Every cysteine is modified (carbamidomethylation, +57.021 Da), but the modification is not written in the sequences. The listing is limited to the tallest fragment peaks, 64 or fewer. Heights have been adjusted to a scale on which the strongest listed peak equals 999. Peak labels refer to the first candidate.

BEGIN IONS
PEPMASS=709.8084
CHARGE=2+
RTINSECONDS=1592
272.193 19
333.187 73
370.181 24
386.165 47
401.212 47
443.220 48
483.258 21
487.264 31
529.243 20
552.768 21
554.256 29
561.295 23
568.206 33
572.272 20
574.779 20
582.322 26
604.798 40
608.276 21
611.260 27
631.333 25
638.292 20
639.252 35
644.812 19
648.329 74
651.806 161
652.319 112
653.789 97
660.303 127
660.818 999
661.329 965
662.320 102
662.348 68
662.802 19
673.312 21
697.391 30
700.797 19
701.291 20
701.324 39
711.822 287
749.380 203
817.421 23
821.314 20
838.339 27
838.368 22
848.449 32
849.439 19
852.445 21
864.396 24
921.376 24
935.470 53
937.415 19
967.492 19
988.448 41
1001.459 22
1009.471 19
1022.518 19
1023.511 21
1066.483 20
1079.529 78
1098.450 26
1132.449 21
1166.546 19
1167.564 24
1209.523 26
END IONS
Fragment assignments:
y(3) 333.187
y(5) 561.295
y(6) 648.329
y(7) 749.380
y(8) 848.449
y(9) 935.470
y(10) 1022.518
y(11) 1079.529
y(12)-H3PO4++ 574.779
b(5)-H3PO4 386.165
b(7)-H3PO4 572.272
b(8)-H3PO4 673.312
b(11)-H3PO4 988.448
parent-H3PO4++ 660.818
parent-H2O++ 700.797
parent-NH3++ 701.291
Peptide call: TAS[+79.9663]GSSVTSLDGTR
Confidence: more likely than not
Runners-up: T[+79.9663]ASGSSVTSLDGTR (less likely)
Measured neutral mass: 1417.602 Da

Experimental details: The sample comes from Homo sapiens. Protein digestion was performed with trypsin. The instrument in this experiment was autoflex.